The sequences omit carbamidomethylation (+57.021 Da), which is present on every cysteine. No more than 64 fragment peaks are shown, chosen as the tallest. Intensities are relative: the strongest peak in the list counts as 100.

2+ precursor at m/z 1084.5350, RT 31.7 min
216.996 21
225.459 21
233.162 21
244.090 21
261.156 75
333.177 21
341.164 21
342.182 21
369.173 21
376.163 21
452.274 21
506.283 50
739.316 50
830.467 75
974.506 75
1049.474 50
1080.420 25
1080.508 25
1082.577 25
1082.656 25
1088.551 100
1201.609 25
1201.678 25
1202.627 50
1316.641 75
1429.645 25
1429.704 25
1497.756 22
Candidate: IFAEDYLDINGSPINPYAR (0.90)
PTMs: none; Chemical formula: C99H146N24O31; Calculated mass: 2167.0586 Da; Share of listed intensity explained: 46%; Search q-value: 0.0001
Peaks accounted for:
  974.51 y9
  1088.55 y10
  1201.61 y11
  1316.64 y12
  1429.70 y13
  261.16 b2
  739.32 b6
  1080.51 b9
  233.16 a2

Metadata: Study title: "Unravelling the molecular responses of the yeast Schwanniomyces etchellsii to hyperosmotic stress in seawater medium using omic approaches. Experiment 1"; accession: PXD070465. Schwanniomyces etchellsii was grown in freshwater-based (YPD) or seawater-based (SW-YPD) medium and sampled at different growth stages. Proteomes were compared to find molecular features behind its halotolerance. Recorded for this sample: organism: Schwanniomyces etchellsii; strain: CECT 11406; material: yeast cells. The protein sample was treated with trypsin for digestion. Measurements were performed with TripleTOF 6600+ as the instrument.